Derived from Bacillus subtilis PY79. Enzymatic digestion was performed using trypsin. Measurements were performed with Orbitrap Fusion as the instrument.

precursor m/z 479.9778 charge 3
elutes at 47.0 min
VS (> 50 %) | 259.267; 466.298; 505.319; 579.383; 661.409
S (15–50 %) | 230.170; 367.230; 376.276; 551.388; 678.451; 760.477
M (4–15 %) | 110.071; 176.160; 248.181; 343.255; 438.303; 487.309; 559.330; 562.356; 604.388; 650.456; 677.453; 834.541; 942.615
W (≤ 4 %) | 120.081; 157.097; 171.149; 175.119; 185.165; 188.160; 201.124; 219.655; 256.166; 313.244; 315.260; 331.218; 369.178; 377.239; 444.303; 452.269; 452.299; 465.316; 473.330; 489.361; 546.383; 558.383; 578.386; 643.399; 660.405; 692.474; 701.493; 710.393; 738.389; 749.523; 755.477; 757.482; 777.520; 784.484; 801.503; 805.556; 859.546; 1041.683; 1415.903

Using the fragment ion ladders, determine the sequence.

The neutral mass is 1436.912 Da for the 3+ precursor at m/z 479.9778.

y ions read from the C-terminal end; the starting point is water plus a proton (19.018):
y1 376.276: +357.258 = K(+229.16)
y2 505.319: +129.043 = E
y3 604.388: +99.069 = V
y4 661.409: +57.021 = G
y5 760.477: +99.068 = V
y6 859.546: +99.069 = V
Last y ion to MH+: 578.37 = an unread stretch

Reading the b ions from the N-terminus, with a proton (1.007) as the start:
b1 367.230: +366.223 = H with the terminal +229.16
b2 466.298: +99.068 = V
b3 579.383: +113.085 = L/I
b4 678.451: +99.068 = V
b5 777.520: +99.069 = V
b6 834.541: +57.021 = G
Last b ion to MH+ minus water: 585.37 = an unread stretch

So the match is [TMT6plex]-HVLVVGVEK[TMT6plex], and its mass works out to 1436.912 Da. The mass differences alone cannot distinguish L from I.

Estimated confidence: secure
Fragment annotation: y1 = 376.276; y2 = 505.319; y3 = 604.388; y4 = 661.409; y5 = 760.477; y6 = 859.546; b1 = 367.230; b2 = 466.298; b3 = 579.383; b4 = 678.451; b5 = 777.520; b6 = 834.541; y2-H2O = 487.309; y4-H2O = 643.399; a2 = 438.303; a3 = 551.388; a4 = 650.456; a5 = 749.523; internal-VG = 157.097; internal-VVG = 256.166; immonium H = 110.071; whole tag = 230.170